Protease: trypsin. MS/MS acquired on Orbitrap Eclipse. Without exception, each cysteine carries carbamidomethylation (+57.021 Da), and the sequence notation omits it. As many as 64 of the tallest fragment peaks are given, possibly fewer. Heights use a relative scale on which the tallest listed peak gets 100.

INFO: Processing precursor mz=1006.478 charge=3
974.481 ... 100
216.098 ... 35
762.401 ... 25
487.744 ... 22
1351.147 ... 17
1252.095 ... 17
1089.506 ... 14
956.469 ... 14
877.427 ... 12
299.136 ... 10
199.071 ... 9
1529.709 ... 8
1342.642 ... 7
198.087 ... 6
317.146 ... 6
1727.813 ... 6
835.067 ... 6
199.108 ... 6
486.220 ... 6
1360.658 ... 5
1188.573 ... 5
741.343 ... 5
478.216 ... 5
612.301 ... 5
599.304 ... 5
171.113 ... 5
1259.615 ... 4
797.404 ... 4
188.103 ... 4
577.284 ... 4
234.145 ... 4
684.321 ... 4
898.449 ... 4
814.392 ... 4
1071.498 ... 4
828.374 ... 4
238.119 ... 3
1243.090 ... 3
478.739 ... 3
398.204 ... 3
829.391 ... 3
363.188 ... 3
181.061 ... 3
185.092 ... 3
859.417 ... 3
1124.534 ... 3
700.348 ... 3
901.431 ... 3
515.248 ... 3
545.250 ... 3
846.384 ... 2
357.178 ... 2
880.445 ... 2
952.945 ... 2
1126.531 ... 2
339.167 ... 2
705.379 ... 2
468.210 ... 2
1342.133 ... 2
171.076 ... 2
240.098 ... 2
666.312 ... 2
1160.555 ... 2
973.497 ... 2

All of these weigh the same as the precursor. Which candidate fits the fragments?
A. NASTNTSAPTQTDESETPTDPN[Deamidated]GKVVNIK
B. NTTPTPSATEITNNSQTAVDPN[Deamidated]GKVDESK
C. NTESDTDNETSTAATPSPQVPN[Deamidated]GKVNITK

It's B: NTTPTPSATEITNNSQTAVDPN[Deamidated]GKVDESK. b and y ions matched in the spectrum: 0 for A, 22 for B and 1 for C.

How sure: secure, 99%
Ions assigned: {"234.145": "y2", "363.188": "y3", "478.216": "y4", "577.284": "y5", "705.379": "y6", "762.401": "y7", "877.427": "y8", "974.481": "y9", "487.744": "y9++", "1089.506": "y10", "1188.573": "y11", "1259.615": "y12", "1360.658": "y13", "952.945": "y18++", "1124.534": "y21++", "1252.095": "y24++", "1351.147": "y26++", "216.098": "b2", "317.146": "b3", "515.248": "b5", "612.301": "b6", "1529.709": "b15", "859.417": "y8-H2O", "956.469": "y9-H2O", "478.739": "y9-H2O++", "1071.498": "y10-H2O", "1342.642": "y13-H2O", "1243.090": "y24-H2O++", "1342.133": "y26-H2O++", "198.087": "b2-H2O", "199.071": "b2-NH3", "299.136": "b3-H2O", "188.103": "a2", "171.113": "int AV", "185.092": "int PS", "199.108": "int TP", "357.178": "int TPSA", "398.204": "int PN[Deamidated]GK", "486.220": "int PSATE", "599.304": "int PSATEI"}